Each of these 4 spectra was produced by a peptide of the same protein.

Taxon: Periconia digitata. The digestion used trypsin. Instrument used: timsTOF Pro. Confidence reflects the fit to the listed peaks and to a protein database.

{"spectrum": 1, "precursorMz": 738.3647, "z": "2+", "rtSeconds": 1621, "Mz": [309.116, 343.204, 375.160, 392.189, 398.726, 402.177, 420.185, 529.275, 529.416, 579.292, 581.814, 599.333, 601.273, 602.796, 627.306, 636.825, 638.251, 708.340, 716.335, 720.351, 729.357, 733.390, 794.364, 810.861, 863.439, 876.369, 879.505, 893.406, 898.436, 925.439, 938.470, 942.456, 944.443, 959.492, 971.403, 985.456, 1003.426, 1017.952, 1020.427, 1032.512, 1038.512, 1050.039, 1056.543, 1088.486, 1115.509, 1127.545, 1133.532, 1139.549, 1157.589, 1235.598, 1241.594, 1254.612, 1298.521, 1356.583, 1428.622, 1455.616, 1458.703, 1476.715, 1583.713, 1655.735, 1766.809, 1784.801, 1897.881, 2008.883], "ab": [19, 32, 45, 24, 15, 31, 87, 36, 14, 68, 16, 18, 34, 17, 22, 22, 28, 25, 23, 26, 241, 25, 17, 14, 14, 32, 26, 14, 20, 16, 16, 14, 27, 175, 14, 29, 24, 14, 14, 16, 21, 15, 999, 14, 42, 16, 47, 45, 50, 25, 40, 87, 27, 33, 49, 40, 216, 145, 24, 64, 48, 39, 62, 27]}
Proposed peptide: GFNTPPENYLPAR
Match probability: 99%
Assignments:
1056.543 → y9
729.357 → p-H2O 2+
959.492 → y8
420.185 → b4
1254.612 → y11-NH3
579.292 → y10 2+
1157.589 → y10
1133.532 → b10
1115.509 → b10-H2O
343.204 → y3
402.177 → b4-H2O
733.390 → y6
392.189 → a4
1003.426 → b9-NH3
627.306 → y11-H2O 2+
1038.512 → y9-H2O
942.456 → y8-NH3
1020.427 → b9

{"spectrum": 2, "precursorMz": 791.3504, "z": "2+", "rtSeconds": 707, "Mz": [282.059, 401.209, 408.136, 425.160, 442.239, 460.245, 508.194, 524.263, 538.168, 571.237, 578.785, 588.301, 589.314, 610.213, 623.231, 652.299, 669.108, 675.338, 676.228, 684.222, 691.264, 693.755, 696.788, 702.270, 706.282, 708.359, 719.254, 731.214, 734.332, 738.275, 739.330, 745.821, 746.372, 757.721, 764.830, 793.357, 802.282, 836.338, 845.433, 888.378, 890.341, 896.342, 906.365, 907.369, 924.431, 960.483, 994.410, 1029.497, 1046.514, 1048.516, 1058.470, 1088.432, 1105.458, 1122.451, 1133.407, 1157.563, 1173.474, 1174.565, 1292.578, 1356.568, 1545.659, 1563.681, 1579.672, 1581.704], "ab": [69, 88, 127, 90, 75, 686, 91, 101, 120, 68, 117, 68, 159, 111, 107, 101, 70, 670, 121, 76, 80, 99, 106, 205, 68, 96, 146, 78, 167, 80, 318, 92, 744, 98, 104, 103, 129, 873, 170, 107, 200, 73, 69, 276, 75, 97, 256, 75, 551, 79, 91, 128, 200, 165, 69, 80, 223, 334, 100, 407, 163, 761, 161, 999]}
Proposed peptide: DYEQSNVASQPTSR
Match probability: 99%
Assignments:
1581.704 → p
836.338 → b7
746.372 → y7
460.245 → y4
675.338 → y6
1046.514 → y10
1174.565 → y11
907.369 → b8
994.410 → b9
890.341 → b8-NH3
1105.458 → b10-NH3
845.433 → y8
1122.451 → b10
719.254 → b6-H2O
408.136 → b3
578.785 → y11-H2O 2+
623.231 → b5
652.299 → y12 2+
1157.563 → y11-NH3
442.239 → y4-H2O
1029.497 → y10-NH3
588.301 → y5

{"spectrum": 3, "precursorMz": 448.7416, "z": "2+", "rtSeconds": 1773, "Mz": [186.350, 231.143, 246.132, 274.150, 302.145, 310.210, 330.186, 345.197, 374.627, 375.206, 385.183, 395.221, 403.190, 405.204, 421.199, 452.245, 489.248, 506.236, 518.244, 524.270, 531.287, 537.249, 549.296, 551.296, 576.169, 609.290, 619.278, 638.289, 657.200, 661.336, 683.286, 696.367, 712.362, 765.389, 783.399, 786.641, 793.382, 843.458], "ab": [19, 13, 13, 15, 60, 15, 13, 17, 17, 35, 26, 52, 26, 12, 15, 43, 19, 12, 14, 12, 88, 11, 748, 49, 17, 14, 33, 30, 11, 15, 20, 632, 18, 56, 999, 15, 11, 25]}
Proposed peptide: ISFPGFTK
Match probability: 99%
Assignments:
783.399 → y7
549.296 → y5
696.367 → y6
531.287 → y5-H2O
302.145 → internal-FPG
765.389 → y7-H2O
395.221 → y3
452.245 → y4
403.190 → internal-PGFT
330.186 → b3-H2O

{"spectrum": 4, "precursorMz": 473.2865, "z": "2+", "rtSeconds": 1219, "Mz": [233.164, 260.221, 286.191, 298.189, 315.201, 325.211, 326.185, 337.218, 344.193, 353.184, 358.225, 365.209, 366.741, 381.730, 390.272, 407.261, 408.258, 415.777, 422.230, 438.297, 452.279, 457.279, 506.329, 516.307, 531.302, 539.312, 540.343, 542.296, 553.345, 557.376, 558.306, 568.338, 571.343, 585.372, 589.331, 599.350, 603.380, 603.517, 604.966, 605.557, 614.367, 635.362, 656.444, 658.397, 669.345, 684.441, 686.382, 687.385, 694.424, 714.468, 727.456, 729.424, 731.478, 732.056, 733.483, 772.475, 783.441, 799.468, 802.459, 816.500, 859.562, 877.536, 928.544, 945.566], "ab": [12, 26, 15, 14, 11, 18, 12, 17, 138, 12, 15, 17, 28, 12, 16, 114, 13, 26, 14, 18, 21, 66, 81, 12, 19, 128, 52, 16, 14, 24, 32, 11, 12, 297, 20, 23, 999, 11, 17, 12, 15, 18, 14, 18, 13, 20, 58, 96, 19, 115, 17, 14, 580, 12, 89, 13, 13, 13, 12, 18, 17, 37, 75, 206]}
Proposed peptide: DVKPVFLK
Match probability: 99%
Assignments:
603.380 → y5
731.478 → y6
945.566 → p
344.193 → internal-PVF
539.312 → b5
407.261 → y3
506.329 → y4
457.279 → internal-PVFL
686.382 → b6
415.777 → y7 2+
422.230 → b4-H2O
669.345 → b6-NH3
799.468 → b7
315.201 → a3

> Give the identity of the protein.
non-specific serine/threonine protein kinase (PDIGIT_LOCUS1161, A0A9W4U5P3).

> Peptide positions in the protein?
DYEQSNVASQPTSR (67-80), GFNTPPENYLPAR (415-427), DVKPVFLK (836-843), ISFPGFTK (916-923).

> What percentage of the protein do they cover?
Coverage = 43/1039 residues = 4%.